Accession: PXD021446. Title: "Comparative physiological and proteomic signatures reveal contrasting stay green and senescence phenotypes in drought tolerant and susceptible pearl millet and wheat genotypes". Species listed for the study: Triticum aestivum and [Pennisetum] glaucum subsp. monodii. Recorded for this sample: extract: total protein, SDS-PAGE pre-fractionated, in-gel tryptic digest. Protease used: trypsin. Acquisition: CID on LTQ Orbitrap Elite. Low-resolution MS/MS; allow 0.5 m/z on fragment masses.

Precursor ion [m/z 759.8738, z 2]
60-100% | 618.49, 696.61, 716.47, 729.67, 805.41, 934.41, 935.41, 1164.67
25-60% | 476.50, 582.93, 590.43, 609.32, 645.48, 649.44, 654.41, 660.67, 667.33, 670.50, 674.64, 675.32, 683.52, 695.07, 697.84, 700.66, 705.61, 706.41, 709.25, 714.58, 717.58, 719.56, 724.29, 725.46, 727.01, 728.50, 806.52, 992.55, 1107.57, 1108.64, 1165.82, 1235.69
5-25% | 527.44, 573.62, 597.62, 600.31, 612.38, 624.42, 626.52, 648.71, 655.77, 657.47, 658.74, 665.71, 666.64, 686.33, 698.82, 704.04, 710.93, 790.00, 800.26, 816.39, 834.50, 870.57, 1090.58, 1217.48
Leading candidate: VAIAGN[Deamidated]GTDENSLTR
Assignment confidence: very high, 99%
Molecular formula: C61H103N19O26
Error: +0.6 ppm
Matched intensity: 26%
Bond coverage: 8 of 14
From protein: Annexin (LOC123150077, A0A3B6RFJ8)
Residues: 252-266
Observed mass: 1517.733 Da
Order not shown by the fragments: V1-I3, G7-T8, S12-R15
Peak assignments: 1164.67 y11 | 618.49 y12++ | 1107.57 y10 | 1235.69 y12 | 1165.82 y11 isotope | 582.93 y11++ | 719.56 y6 | 992.55 y9 | 590.43 y5 | 476.50 y4 | 1108.64 y10 isotope | 834.50 y7 | 1090.58 y10-NH3 | 527.44 b6 | 657.47 a8